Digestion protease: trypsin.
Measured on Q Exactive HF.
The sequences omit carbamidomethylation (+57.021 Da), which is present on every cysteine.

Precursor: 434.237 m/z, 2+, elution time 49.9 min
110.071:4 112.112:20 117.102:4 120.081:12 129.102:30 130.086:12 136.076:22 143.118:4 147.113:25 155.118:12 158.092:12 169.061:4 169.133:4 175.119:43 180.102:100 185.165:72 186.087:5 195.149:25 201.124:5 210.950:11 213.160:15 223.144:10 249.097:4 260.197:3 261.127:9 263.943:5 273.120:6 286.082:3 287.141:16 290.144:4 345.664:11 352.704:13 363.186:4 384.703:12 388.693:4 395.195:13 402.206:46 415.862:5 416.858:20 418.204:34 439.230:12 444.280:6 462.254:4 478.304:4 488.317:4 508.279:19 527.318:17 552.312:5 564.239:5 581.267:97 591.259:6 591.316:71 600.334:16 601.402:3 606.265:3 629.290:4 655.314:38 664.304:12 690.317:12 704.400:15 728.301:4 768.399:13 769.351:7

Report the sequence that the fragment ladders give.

The neutral mass of the precursor (m/z 434.237, 2+) is 866.459 Da.

y ladder as read from the C-terminus, with water plus a proton (19.018) as the base:
y1 147.113: +128.095 = K
y3 395.195: +248.082 = possibly M(+15.99) + T (order not shown)
y4 508.279: +113.084 = L/I
y5 655.314: +147.035 = M(+15.99)
y6 768.399: +113.085 = L/I
From the last y ion to the intact peptide (MH+): 99.07 = V

These singly charged ions give only part of the sequence: VLM[Oxidation]L[248.082 Da]K. Mass does not tell L from I, so L stands for either.

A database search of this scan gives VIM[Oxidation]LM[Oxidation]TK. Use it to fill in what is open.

M[Oxidation]T accounts for the 248.082 gap (calc. 248.083).
The whole peptide comes to 866.461 Da, against 866.459 measured.

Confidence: firm, 99%
Ions assigned:
| m/z | ion |
|---|---|
| 147.113 | y1+ |
| 395.195 | y3+ |
| 508.279 | y4+ |
| 655.314 | y5+ |
| 768.399 | y6+ |
| 384.703 | y6++ |
| 213.160 | b2+ |
| 129.102 | y1-H2O+ |
| 130.086 | y1-NH3+ |
| 444.280 | y4-CH4SO+ |
| 591.316 | y5-CH4SO+ |
| 704.400 | y6-CH4SO+ |
| 352.704 | y6-CH4SO++ |
| 195.149 | b2-H2O+ |
| 185.165 | a2+ |